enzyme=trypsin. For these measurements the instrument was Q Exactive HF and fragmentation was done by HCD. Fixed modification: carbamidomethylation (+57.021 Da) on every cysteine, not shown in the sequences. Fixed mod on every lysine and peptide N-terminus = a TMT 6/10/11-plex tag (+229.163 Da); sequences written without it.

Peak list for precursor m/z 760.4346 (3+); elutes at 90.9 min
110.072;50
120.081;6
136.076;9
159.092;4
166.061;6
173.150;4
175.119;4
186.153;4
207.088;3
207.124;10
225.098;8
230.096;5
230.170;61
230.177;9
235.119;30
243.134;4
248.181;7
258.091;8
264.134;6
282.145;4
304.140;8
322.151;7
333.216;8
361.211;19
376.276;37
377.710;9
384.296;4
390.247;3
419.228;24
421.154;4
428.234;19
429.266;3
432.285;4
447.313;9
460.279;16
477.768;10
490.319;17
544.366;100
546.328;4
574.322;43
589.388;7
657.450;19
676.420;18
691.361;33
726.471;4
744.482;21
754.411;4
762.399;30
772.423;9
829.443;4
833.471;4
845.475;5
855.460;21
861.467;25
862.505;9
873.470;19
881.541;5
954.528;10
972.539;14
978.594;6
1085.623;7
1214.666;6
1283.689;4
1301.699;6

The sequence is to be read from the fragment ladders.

The 3+ precursor ion, m/z 760.4346, has neutral mass 2278.282 Da.

Reading from the C-terminal end, the y series starts at water plus a proton (19.018):
y1 376.276: +357.258 = K(+229.16)
y2 447.313: +71.037 = A
y3 544.366: +97.053 = P
y4 657.450: +113.084 = L/I
y5 744.482: +87.032 = S
y6 881.541: +137.059 = H
y7 978.594: +97.053 = P
MH+ - last y ion: 1300.70 = an unassigned stretch

The b-ion series, read from the N-terminus, with a start of 1.007 (one proton):
b1 361.211: +360.204 = M with the terminal +229.16
b2 460.279: +99.068 = V
b3 574.322: +114.043 = N
b5 772.423: +198.101 = a gap that could be P + T
b6 873.470: +101.047 = T
b7 972.539: +99.069 = V
b8 1085.623: +113.084 = L/I
b9 1214.666: +129.043 = E
b10 1301.699: +87.033 = S

These steps get as far as MVN{198.101}TVLESPHSLPAK, leaving the gaps open. Each L may be isoleucine.

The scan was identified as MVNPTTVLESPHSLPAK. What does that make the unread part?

198.101: PT, 198.100 by calculation
The peptide's calculated mass is 2278.276 Da.

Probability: 99%
Peaks accounted for: {"immonium H": 110.072, "HS-H2O internal": 207.088, "PH-CO internal": 207.124, "HS internal": 225.098, "cleaved tag": 230.170, "PH internal": 235.119, "LE internal": 243.134, "SPH-H2O internal": 304.140, "SPH internal": 322.151, "a1+": 333.216, "b1+": 361.211, "y1+": 376.276, "a2+": 432.285, "y2+": 447.313, "b2+": 460.279, "y3+": 544.366, "a3+": 546.328, "b3+": 574.322, "y4+": 657.450, "y5-H2O+": 726.471, "y5+": 744.482, "b5-H2O+": 754.411, "b5+": 772.423, "a6+": 845.475, "b6-H2O+": 855.460, "b6+": 873.470, "y6+": 881.541, "b7-H2O+": 954.528, "b7+": 972.539, "y7+": 978.594, "b8+": 1085.623, "b9+": 1214.666, "b10-H2O+": 1283.689, "b10+": 1301.699}
Likely interfering peptide: AGAFDAVPCYHWSVGGK [z=3] - b3+ 429.266, y3+ 490.319, y4+ 589.388, y5+ 676.420, b5+ 691.361, b6+ 762.399, b7+ 861.467